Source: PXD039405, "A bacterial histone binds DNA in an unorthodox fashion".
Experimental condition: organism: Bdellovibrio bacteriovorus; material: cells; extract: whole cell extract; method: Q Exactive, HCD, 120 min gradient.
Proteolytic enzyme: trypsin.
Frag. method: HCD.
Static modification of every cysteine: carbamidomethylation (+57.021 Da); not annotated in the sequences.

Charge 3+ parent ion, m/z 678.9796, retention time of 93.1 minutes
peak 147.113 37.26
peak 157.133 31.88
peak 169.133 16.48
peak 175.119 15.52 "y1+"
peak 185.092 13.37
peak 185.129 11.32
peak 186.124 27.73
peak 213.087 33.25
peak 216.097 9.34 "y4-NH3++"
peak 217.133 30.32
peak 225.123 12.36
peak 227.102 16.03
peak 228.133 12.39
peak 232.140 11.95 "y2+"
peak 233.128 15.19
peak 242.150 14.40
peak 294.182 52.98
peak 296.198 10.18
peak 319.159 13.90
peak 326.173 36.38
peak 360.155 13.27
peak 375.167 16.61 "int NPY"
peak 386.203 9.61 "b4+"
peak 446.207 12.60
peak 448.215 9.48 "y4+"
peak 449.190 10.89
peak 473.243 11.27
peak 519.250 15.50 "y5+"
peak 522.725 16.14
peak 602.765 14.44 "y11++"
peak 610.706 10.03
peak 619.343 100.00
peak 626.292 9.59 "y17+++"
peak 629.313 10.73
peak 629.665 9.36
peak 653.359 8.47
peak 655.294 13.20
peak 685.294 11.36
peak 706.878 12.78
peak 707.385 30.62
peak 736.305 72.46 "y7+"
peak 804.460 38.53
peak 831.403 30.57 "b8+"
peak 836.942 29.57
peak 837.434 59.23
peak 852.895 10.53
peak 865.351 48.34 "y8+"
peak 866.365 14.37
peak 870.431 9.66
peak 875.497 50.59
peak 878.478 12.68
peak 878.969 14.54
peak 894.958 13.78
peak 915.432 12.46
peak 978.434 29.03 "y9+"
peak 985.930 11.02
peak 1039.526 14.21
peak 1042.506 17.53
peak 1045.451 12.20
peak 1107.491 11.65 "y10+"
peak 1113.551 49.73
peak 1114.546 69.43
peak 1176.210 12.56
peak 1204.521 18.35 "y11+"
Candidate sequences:
1. SALNPYNAPEIEGCASEGR (99%)
Formula: C84H131N25O32S | Monoisotopic mass: 2033.9113 Da | Explained intensity: 23% | Backbone bonds with an ion: 11 of 18 | Source protein: Gliding-motility protein MglA (B9G79_01015, A0A1Z3N442) | Protein positions: 156-174 | Organism: Bdellovibrio bacteriovorus
Likely co-fragmented peptide: FPDPYHSAELAGKPVEFK [z=3] - y1+ 147.11, y2+ 294.18, b3+ 360.16, y5+ 619.34, y7+ 804.46, y8+ 875.50